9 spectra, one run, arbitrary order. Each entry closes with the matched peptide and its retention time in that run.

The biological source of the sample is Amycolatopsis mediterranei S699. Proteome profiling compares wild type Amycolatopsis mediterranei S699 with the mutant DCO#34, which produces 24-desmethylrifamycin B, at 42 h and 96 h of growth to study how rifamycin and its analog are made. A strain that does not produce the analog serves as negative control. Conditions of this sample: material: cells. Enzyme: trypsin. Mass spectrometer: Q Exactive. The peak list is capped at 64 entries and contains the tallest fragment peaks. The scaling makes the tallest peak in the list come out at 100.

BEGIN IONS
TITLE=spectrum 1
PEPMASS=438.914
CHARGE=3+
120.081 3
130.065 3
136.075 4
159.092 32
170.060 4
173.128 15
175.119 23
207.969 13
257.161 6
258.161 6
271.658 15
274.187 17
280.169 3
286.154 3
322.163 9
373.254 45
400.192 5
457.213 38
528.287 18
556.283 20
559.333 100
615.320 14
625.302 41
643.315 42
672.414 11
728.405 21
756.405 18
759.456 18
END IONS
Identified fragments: 159.092 (imm(W)); 175.119 (y1+); 257.161 (y2-NH3+); 258.161 (internal WV-CO); 271.658 (y4-NH3++); 274.187 (y2+); 280.169 (y4++); 286.154 (internal WV); 322.163 (b6++); 373.254 (y3+); 400.192 (b3+); 457.213 (b4+); 528.287 (a5+); 556.283 (b5+); 559.333 (y4+); 615.320 (a6+); 625.302 (b6-H2O+); 643.315 (b6+); 672.414 (y5+); 728.405 (a7+); 756.405 (b7+); 759.456 (y6+)
Call: RNEGVSIWVVR
Posterior probability: 99%
Elution time: 52.2 minutes

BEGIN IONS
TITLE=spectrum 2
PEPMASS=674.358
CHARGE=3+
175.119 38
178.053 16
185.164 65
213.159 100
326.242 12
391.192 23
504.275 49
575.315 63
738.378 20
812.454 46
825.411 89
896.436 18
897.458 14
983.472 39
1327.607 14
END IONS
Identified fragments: 175.119 (y1+); 185.164 (a2+); 213.159 (b2+); 326.242 (b3+); 391.192 (y3+); 504.275 (y4+); 575.315 (y5+); 738.378 (y6+); 825.411 (y7+); 896.436 (y8+); 983.472 (y9+); 1327.607 (y13+)
Call: LVLPSIASGEASASYALSER
Posterior probability: 99%
Elution time: 50.7 minutes

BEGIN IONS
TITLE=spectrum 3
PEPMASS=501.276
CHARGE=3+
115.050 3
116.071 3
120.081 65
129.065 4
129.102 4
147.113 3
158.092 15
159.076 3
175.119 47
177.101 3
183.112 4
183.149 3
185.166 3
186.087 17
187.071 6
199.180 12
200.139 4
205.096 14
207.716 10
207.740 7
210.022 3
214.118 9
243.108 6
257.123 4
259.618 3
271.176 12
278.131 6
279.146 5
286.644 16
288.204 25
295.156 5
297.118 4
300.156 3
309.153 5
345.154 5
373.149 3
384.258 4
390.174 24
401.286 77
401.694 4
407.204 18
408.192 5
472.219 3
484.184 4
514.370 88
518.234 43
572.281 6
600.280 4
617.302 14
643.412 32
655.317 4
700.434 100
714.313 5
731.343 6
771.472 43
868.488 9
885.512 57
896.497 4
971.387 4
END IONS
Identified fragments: 115.050 (internal GG); 120.081 (imm(F)); 129.065 (internal AG); 158.092 (y1-NH3+); 159.076 (internal GE-CO); 175.119 (y1+); 177.101 (a2+); 186.087 (internal GQ); 187.071 (internal GE); 205.096 (b2+); 214.118 (internal VN); 243.108 (internal GGQ); 257.123 (internal QQ); 271.176 (y2-NH3+); 288.204 (y2+); 300.156 (internal GEI); 373.149 (b4-NH3+); 384.258 (y3-NH3+); 390.174 (b4+); 401.286 (y3+); 514.370 (y4+); 518.234 (b5+); 600.280 (b6-NH3+); 617.302 (b6+); 643.412 (y5+); 700.434 (y6+); 714.313 (b7-NH3+); 731.343 (b7+); 771.472 (y7+); 868.488 (y8-NH3+); 885.512 (y8+)
Call: FGGQQVNAGEILIR
Posterior probability: 99%
Elution time: 51.8 minutes

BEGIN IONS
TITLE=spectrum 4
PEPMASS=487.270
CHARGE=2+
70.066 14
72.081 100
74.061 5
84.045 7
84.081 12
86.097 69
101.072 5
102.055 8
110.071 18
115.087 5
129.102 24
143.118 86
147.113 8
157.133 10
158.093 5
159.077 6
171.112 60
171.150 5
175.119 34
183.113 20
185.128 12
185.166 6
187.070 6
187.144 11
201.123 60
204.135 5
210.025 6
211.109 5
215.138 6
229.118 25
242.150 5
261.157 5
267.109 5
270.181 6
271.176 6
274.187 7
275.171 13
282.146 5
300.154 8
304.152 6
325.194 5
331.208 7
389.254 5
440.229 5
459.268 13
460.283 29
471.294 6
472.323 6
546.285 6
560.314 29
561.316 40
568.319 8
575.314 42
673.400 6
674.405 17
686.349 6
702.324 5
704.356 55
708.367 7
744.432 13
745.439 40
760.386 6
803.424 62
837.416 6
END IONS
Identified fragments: 72.081 (imm(V)); 74.061 (imm(T)); 84.045 (imm(E-H2O)); 86.097 (imm(L/I)); 102.055 (imm(E)); 143.118 (a2+); 158.093 (y1-NH3+); 159.077 (internal DA-CO); 171.112 (b2+); 175.119 (y1+); 187.070 (internal DA); 187.144 (internal TL-CO); 201.123 (internal VE-CO); 211.109 (internal VE-H2O); 215.138 (internal TL); 229.118 (internal VE); 270.181 (b3+); 271.176 (y2-NH3+); 389.254 (y3+); 460.283 (y4+); 575.314 (y5+); 686.349 (y6-H2O+); 704.356 (y6+); 803.424 (y7+)
Call: AVVEDATLR
Posterior probability: 99%
Elution time: 36.1 minutes

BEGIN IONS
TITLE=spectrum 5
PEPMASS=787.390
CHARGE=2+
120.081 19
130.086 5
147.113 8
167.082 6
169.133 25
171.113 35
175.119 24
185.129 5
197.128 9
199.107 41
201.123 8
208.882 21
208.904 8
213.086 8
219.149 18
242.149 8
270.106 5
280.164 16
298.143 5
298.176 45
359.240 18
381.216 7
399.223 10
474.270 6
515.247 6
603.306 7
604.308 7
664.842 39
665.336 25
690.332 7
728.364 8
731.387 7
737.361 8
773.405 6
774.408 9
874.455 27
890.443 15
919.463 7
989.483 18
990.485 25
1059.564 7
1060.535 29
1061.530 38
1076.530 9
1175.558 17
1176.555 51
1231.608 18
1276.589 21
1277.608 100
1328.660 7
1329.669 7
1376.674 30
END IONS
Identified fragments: 171.113 (a2+); 175.119 (y1+); 199.107 (b2+); 280.164 (b3-H2O+); 298.176 (b3+); 359.240 (y3+); 381.216 (b4-H2O+); 399.223 (b4+); 474.270 (y4+); 603.306 (y5+); 728.364 (y14-NH3++); 773.405 (y7+); 874.455 (y8+); 989.483 (y9+); 1060.535 (y10+); 1061.530 (y10+ iso1); 1175.558 (y11+); 1276.589 (y12+)
Call: TPVTDADTAVEDAIR
Posterior probability: 99%
Elution time: 43.8 minutes

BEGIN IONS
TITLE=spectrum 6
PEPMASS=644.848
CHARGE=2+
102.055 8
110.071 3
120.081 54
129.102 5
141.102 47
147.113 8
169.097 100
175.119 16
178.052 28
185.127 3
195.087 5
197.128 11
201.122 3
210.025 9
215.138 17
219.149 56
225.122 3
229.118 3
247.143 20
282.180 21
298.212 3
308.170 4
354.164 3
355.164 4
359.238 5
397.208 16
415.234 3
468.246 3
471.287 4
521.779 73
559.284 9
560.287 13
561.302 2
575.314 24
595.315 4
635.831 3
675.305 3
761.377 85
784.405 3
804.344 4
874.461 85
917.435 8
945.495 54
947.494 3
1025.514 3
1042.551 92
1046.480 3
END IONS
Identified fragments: 102.055 (imm(E)); 120.081 (imm(F)); 141.102 (internal PA-CO); 169.097 (internal PA); 175.119 (y1+); 185.127 (internal AI); 201.122 (internal ID-CO); 219.149 (a2+); 229.118 (internal ID); 247.143 (b2+); 282.180 (internal PAI); 359.238 (y3+); 397.208 (internal PAID); 415.234 (b4+); 468.246 (internal PAIDA); 521.779 (y10++); 575.314 (y5+); 595.315 (y11++); 761.377 (y7+); 874.461 (y8+); 945.495 (y9+); 1042.551 (y10+)
Call: VFPAIDASEALR
Posterior probability: 99%
Elution time: 53.0 minutes

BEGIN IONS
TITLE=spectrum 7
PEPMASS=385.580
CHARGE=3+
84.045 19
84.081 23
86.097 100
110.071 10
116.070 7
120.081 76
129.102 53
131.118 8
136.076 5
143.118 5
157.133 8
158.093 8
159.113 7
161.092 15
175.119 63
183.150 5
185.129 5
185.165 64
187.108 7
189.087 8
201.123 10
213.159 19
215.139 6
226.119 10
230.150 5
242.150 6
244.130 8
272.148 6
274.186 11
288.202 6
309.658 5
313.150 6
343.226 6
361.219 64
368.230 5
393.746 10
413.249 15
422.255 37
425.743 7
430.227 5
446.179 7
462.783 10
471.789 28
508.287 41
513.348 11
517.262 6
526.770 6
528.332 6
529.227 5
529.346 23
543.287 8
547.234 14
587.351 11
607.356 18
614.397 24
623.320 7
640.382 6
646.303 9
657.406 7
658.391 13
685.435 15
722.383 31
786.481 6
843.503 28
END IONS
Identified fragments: 84.081 (imm(K-NH3)); 86.097 (imm(L/I)); 158.093 (y1-NH3+); 175.119 (y1+); 185.165 (a2+); 213.159 (b2+); 230.150 (internal TK); 288.202 (y2+); 368.230 (y3-NH3+); 393.746 (y7++); 413.249 (y8-H2O++); 422.255 (y8++); 462.783 (y9-H2O++); 471.789 (y9++); 513.348 (y4+); 528.332 (y10++); 614.397 (y5+); 685.435 (y6+); 786.481 (y7+); 843.503 (y8+)
Call: VLVGTATKPLR
Posterior probability: 99%
Probably co-isolated: TSDKDVFSVR, 3+, precursor 385.20. Ions: 189.087 (b2+); 274.186 (y2+); 361.219 (y3+); 508.287 (y4+); 547.234 (b5+); 607.356 (y5+); 646.303 (b6+); 722.383 (y6+)
Elution time: 30.6 minutes

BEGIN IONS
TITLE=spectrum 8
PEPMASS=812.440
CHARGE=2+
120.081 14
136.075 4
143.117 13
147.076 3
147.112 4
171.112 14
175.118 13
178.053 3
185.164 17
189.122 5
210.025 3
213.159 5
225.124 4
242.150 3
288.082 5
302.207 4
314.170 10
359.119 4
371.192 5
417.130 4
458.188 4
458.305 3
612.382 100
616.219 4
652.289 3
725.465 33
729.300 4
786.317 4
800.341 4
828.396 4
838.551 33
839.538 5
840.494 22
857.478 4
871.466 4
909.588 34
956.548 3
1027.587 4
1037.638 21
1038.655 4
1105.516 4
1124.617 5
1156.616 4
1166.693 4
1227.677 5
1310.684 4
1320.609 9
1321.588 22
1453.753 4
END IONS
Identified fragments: 143.117 (a2+); 171.112 (b2+); 175.118 (y1+); 288.082 (internal DGD); 359.119 (internal ADGD); 458.188 (b5+); 612.382 (y5+); 725.465 (y6+); 786.317 (b8+); 838.551 (y7+); 909.588 (y8+); 1037.638 (y9+); 1166.693 (y10+); 1453.753 (y13+)
Call: VADGDEQALIPNLIR
Posterior probability: 99%
Elution time: 55.3 minutes

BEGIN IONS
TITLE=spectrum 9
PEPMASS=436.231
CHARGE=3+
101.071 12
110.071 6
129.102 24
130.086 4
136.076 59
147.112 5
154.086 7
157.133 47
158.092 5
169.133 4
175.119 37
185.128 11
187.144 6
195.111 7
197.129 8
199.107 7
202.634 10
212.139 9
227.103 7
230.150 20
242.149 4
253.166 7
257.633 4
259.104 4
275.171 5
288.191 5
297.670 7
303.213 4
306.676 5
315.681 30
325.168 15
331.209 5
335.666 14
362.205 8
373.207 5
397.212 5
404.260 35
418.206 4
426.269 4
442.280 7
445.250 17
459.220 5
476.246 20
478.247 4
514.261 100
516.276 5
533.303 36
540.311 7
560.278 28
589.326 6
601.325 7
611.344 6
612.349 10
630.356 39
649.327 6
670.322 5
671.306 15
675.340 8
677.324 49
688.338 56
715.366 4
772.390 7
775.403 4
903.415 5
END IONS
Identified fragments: 136.076 (imm(Y)); 158.092 (y1-NH3+); 175.119 (y1+); 199.107 (internal PE-CO); 202.634 (y3++); 212.139 (internal TK-H2O); 227.103 (internal PE); 230.150 (internal TK); 253.166 (b2-NH3+); 257.633 (b4++); 303.213 (y2+); 306.676 (y5-H2O++); 315.681 (y5++); 397.212 (y6++); 404.260 (y3+); 514.261 (b4+); 516.276 (y4-NH3+); 533.303 (y4+); 612.349 (y5-H2O+); 630.356 (y5+); 649.327 (a5+); 677.324 (b5+); 775.403 (y6-H2O+); 903.415 (b7+)
Call: IREDYPETKR
Posterior probability: 99%
Elution time: 23.3 minutes